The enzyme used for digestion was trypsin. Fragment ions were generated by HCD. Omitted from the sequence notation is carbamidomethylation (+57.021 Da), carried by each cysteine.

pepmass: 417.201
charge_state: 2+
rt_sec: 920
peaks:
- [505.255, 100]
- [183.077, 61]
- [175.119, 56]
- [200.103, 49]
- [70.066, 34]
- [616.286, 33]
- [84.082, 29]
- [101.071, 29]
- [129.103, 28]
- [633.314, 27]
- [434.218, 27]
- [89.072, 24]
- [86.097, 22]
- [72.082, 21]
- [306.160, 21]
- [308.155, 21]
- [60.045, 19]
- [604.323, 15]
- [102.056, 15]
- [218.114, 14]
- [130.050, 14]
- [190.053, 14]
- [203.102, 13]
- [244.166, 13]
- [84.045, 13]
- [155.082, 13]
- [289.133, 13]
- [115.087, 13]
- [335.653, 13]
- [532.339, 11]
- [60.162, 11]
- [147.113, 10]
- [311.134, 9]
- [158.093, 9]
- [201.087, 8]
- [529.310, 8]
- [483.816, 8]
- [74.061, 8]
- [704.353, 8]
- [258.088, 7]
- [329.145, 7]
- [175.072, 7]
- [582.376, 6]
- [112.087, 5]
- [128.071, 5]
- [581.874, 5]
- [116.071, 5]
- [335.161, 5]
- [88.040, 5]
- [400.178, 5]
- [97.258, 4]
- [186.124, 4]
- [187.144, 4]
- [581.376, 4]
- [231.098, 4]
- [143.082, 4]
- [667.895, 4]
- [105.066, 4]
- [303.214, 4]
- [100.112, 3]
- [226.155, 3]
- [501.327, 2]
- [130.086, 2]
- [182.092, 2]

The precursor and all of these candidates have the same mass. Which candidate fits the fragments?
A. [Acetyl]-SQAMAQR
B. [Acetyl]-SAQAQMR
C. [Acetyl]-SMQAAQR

B
Matched b and y ions per candidate: 5 for A, 10 for B and 3 for C.

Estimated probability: 99%
Peak annotations: 175.12 -> y1; 306.16 -> y2; 434.22 -> y3; 505.26 -> y4; 633.31 -> y5; 704.35 -> y6; 130.05 -> b1; 201.09 -> b2; 329.15 -> b3; 400.18 -> b4; 158.09 -> y1-NH3; 289.13 -> y2-NH3; 616.29 -> y5-NH3; 183.08 -> b2-H2O; 311.13 -> b3-H2O; 102.06 -> a1; 200.10 -> AQ internal; 60.05 -> imm S; 84.05 -> imm Q-NH3; 101.07 -> imm Q; 112.09 -> imm R-NH3